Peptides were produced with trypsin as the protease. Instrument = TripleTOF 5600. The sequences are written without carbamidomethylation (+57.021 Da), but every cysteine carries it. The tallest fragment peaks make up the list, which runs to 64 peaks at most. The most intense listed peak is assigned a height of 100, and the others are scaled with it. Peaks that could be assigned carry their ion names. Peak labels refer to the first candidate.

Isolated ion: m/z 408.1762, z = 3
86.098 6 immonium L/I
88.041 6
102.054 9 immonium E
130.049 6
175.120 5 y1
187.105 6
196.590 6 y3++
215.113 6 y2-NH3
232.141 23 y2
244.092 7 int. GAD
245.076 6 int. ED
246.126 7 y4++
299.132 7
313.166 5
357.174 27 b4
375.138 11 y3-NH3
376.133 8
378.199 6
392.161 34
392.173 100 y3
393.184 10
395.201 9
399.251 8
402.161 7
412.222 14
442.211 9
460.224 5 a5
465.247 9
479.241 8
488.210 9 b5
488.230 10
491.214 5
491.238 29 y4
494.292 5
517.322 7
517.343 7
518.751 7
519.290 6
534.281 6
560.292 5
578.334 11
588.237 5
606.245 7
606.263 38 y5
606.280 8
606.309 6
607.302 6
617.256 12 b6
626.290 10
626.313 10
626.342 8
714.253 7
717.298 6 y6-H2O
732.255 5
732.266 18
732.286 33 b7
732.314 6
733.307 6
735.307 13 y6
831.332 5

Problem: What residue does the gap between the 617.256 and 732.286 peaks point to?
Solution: That is a gap of 115.030, so it matches aspartate (D) (residue mass 115.027).

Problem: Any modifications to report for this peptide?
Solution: None to report.

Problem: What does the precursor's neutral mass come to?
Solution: Neutral mass = 3 × (m/z − 1.00728) = 1221.507 Da.

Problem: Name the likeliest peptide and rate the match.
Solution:
- LGADMEDVCGR: 0.99

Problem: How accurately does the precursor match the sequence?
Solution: Computed m/z 408.1779, giving -4.1 ppm error.

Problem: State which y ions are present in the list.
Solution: y1, y2, y3, y4, y5 and y6.

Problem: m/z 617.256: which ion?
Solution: The peak at m/z 617.256 belongs to b6, i.e. the first 6 residues (LGADME), charge 1+.

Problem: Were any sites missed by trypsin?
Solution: The peptide contains none.